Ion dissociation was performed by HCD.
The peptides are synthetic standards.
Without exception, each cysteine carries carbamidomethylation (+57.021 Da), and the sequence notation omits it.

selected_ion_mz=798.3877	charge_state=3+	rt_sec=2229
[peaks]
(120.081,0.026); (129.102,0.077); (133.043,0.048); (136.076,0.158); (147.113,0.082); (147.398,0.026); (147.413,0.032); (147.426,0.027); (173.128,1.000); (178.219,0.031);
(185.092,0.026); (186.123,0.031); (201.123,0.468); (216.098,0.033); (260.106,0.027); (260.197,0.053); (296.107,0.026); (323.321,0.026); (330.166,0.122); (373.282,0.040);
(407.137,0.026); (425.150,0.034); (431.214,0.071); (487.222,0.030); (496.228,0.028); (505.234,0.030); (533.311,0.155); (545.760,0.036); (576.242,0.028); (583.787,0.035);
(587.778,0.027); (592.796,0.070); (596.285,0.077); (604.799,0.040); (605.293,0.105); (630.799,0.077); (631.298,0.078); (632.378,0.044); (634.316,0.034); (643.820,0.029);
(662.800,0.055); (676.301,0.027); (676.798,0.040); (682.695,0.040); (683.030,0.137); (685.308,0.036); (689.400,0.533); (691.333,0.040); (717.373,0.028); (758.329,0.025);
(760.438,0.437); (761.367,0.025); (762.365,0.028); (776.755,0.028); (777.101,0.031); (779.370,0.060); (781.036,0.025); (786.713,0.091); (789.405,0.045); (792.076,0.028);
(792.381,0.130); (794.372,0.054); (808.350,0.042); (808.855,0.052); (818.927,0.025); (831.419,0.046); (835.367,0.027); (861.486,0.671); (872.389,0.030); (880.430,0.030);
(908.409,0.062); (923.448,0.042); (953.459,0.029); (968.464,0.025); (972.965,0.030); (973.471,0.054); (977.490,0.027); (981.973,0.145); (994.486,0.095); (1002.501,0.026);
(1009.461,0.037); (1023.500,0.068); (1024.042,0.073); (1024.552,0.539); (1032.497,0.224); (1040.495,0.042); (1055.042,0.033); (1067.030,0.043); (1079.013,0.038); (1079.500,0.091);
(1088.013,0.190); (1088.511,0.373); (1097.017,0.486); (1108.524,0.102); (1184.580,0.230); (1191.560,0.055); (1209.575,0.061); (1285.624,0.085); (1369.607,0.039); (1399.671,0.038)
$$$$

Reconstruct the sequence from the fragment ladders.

Neutral precursor mass: 2392.141 Da, from m/z 798.3877 at charge 3+.

Beginning at water plus a proton (19.018), read the y ions from the C-terminus:
y1 147.113: +128.095 = K
y2 260.197: +113.084 = L/I
y3 373.282: +113.085 = L/I
y4 533.311: +160.029 = C(+57.02)
y5 632.378: +99.067 = V
y6 689.400: +57.022 = G
y7 760.438: +71.038 = A
y8 861.486: +101.048 = T
y9 1024.552: +163.066 = Y
y10 1184.580: +160.028 = C(+57.02)
y11 1285.624: +101.044 = T
y12 1399.671: +114.047 = N
Subtracting the last y ion from MH+: 993.48 = unidentified residues

b-ion series, N-terminus onward, starting at 1.007 (a proton):
b2 201.123: +200.116 = perhaps L/I + S, or T + V (order unknown)
b3 330.166: +129.043 = E
b4 431.214: +101.048 = T
b(n) 717.373: +286.159 = unidentified residues
b(n) 831.419: +114.046 = N
b(n) 994.486: +163.067 = Y
b(n) 1108.524: +114.038 = N
b(n) 1209.575: +101.051 = T
b(n) 1369.607: +160.032 = C(+57.02)

Reading, N- to C-terminus: (200.116 Da)ET(286.159 Da)NYNTCYTAGVCLLK (unresolved stretches are given as masses). Leu and Ile weigh the same, so both are written L.

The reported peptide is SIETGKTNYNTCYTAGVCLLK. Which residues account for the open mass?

SI accounts for the 200.116 gap (calc. 200.116).
GKT accounts for the 286.159 gap (calc. 286.164).
Calculated mass 2392.140 Da; observed 2392.141 Da.

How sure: 99%
Peak annotations: 147.113 y1 +K | 260.197 y2 +L | 373.282 y3 +L | 533.311 y4 +C | 632.378 y5 +V | 689.400 y6 +G | 760.438 y7 +A | 861.486 y8 +T | 1024.552 y9 +Y | 1184.580 y10 +C | 592.796 y10^2 | 1285.624 y11 +T | 1399.671 y12 +N | 953.459 y16^2 | 981.973 y17^2 +G | 1032.497 y18^2 +T | 1097.017 y19^2 +E | 201.123 b2 +SI | 330.166 b3 +E | 431.214 b4 +T | 717.373 b7 +GKT | 831.419 b8 +N | 994.486 b9 +Y | 1108.524 b10 +N | 1209.575 b11 +T | 605.293 b11^2 | 1369.607 b12 +C | 685.308 b12^2 | 129.102 y1-H2O | 583.787 y10-H2O^2 | 634.316 y11-H2O^2 | 691.333 y12-H2O^2 | 972.965 y17-H2O^2 | 1023.500 y18-H2O^2 | 1088.013 y19-H2O^2 | 1088.511 y19-NH3^2 | 545.760 b10-H2O^2 | 1191.560 b11-H2O | 596.285 b11-H2O^2 | 676.301 b12-H2O^2 | 676.798 b12-NH3^2 | 758.329 b13-NH3^2 | 808.350 b14-H2O^2 | 808.855 b14-NH3^2 | 872.389 b16-H2O^2 | 173.128 a2 | 792.381 p-H2O^3 | 186.123 internal-GK | 216.098 internal-TN | 260.106 internal-VC | 407.137 internal-TCY-H2O | 425.150 internal-TCY | 133.043 imm C(cam) | 136.076 imm Y | 973.471 y17-H2O^2 M+1